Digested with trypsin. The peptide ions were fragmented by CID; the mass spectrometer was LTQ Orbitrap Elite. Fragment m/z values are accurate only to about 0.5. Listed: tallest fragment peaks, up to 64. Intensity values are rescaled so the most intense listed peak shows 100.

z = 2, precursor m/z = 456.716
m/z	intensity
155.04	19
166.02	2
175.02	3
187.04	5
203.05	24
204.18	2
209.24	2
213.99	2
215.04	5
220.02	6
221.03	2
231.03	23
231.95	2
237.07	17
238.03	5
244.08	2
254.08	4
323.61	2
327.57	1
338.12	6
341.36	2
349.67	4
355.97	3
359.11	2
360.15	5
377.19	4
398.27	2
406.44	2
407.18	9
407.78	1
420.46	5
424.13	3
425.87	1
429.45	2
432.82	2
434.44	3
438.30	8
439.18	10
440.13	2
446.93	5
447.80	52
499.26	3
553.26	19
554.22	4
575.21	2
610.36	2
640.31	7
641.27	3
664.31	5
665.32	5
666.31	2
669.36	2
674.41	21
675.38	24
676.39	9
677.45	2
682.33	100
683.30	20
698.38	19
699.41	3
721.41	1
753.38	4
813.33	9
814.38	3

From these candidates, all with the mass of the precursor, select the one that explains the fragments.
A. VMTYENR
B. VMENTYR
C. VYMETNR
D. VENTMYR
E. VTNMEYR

Which one? B, VMENTYR.

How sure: 0.99
Fragment annotation:
175.02 y1 +R
338.12 y2 +Y
439.18 y3 +T
553.26 y4 +N
682.33 y5 +E
813.33 y6 +M
407.18 y6^2
231.03 b2 +VM
360.15 b3 +E
664.31 y5-18
665.32 y5-17
203.05 a2
447.80 precursor-18^2
440.13 y3 isotope
554.22 y4 isotope
666.31 y5-17 isotope
683.30 y5 isotope
814.38 y6 isotope